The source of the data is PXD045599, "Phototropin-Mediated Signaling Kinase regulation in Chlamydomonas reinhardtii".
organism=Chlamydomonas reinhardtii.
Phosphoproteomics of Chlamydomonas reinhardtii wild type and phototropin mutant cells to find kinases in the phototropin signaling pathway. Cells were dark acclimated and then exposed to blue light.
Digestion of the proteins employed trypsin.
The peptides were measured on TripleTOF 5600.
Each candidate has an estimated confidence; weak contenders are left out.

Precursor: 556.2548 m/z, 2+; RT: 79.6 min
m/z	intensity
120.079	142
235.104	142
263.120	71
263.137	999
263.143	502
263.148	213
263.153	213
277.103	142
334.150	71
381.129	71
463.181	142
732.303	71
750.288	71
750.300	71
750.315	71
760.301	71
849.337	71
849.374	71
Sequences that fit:
* ADFEATDVPF (0.75)
* another sequence or form (0.25)
Precursor neutral mass: 1110.495 Da
Assigned peaks: 120.079 is imm. F; 263.137 is y2; 463.181 is b4; 750.288 is b7; 849.374 is b8